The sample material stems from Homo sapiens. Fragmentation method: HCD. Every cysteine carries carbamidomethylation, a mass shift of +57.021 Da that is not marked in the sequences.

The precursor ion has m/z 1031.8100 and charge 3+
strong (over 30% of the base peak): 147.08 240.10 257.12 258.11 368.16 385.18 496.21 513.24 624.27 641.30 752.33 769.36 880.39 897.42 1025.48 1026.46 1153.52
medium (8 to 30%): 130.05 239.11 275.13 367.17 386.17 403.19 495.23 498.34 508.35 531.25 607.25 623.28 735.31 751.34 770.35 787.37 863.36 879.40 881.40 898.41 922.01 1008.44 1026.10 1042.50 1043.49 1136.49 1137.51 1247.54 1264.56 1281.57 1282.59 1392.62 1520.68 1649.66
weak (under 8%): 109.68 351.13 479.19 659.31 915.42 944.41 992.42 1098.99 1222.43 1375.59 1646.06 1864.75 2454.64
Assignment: QQQQQQQQQQQQQQQQQQQQQQQQ with an M+1 precursor
ID confidence: toss-up
Other contenders: QQQQQQQQQQ(deam)QQQQQQQQQQQQQQ (long shot); QQQQQQQQQQQQ(deam)QQQQQQQQQQQQ (long shot); QQQQQQQQQQQ(deam)QQQQQQQQQQQQQ (long shot)
Labelled peaks for the first candidate: 130.05 (y1-NH3); 147.08 (y1); 239.11 (b2-H2O); 240.10 (b2-NH3); 257.12 (b2); 258.11 (y2-NH3); 275.13 (y2); 367.17 (b3-H2O); 368.16 (b3-NH3); 385.18 (b3); 403.19 (y3); 495.23 (b4-H2O); 496.21 (b4-NH3); 513.24 (b4); 531.25 (y4); 623.28 (b5-H2O); 624.27 (b5-NH3); 641.30 (b5); 659.31 (y5); 751.34 (b6-H2O); 752.33 (b6-NH3); 769.36 (b6); 770.35 (y6-NH3); 787.37 (y6); 879.40 (b7-H2O); 880.39 (b7-NH3); 897.42 (b7); 898.41 (y7-NH3); 915.42 (y7); 1008.44 (b8-NH3); 1025.48 (b8); 1026.46 (y8-NH3); 1043.49 (y8); 1136.49 (b9-NH3); 1153.52 (b9); 1264.56 (b10-NH3); 1282.59 (y10-NH3); 1392.62 (b11-NH3); 1520.68 (b12-NH3)